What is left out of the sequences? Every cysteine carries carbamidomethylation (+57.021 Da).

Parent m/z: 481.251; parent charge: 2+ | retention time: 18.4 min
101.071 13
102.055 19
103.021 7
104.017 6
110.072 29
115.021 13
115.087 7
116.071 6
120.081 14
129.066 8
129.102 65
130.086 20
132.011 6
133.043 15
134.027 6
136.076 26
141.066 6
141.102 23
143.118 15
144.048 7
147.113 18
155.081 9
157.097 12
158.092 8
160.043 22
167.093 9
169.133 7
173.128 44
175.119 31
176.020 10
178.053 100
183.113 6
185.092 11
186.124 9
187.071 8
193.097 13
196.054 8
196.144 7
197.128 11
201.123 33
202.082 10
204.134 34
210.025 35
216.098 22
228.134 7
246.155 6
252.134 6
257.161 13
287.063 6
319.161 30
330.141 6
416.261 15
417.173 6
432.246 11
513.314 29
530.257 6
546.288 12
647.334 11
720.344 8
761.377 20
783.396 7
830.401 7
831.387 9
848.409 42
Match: ISNTNIDGK
Estimated probability: 0.99
Modified residues: none
Formula: C39H68N12O16
Explained intensity: 37%
Bond coverage: 8 of 8
Measured neutral mass: 960.487 Da
Marked peaks:
mz,ion
129.102,y1-H2O
130.086,y1-NH3
147.113,y1
173.128,a2
183.113,b2-H2O
186.124,y2-H2O
201.123,b2
204.134,y2
319.161,y3
330.141,int. NTN
417.173,int. SNTN
432.246,y4
530.257,b5
546.288,y5
647.334,y6
761.377,y7
830.401,y8-H2O
831.387,y8-NH3
848.409,y8

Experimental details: Sample origin: Macrostomum lignano. Experimental condition: strain: DV1; material: adhesive footprints. Proteins were digested with trypsin. The mass spectrometer used was Q Exactive, with HCD as the fragmentation method.